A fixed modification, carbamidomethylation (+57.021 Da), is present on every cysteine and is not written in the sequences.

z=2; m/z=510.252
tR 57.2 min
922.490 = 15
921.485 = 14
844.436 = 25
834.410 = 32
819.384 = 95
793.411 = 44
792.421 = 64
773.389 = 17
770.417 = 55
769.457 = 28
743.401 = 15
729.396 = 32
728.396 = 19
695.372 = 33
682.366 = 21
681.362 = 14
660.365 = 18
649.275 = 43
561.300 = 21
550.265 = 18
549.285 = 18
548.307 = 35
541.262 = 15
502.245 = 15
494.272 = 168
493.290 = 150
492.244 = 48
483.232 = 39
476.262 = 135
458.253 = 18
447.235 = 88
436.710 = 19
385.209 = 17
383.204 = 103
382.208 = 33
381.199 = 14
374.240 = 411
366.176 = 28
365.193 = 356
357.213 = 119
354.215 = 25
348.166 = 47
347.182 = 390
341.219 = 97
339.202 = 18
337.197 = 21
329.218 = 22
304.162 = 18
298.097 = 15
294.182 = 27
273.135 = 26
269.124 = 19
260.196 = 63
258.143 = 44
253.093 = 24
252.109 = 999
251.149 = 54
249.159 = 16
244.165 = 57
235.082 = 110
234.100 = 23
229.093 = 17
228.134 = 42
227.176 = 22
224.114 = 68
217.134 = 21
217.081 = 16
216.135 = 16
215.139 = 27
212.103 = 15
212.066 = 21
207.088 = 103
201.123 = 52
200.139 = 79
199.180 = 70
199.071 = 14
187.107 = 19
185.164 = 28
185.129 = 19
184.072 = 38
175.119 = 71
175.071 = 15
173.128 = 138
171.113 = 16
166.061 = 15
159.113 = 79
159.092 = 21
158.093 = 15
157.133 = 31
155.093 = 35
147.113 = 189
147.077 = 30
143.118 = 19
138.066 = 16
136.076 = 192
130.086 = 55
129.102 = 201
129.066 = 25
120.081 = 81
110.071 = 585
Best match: SLGLSEEER
Probability correct: 0.90
Modifications: none
Theoretical neutral mass: 1018.4931 Da
Matched intensity: 7%
Bond coverage: 6 of 8
Protein: UDP-glucose:glycoprotein glucosyltransferase 1 (Uggt2, E9Q4X2)
Neutral mass: 1018.489 Da
Fragment ions:
ion	m/z
y1+	175.119
y2+	304.162
y5+	649.275
y7+	819.384
b2+	201.123
b3+	258.143
b5+	458.253
y1-NH3+	158.093
a2+	173.128

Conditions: Species: Mus musculus. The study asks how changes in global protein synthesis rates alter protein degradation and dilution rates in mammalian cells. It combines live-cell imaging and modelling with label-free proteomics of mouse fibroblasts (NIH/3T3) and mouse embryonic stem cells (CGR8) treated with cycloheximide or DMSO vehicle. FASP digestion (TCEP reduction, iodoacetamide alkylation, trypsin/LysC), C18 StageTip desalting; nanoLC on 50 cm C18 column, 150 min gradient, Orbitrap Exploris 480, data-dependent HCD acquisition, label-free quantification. Digestion protease: trypsin. Fragmentation was carried out by HCD, with Orbitrap Exploris 480 as the instrument.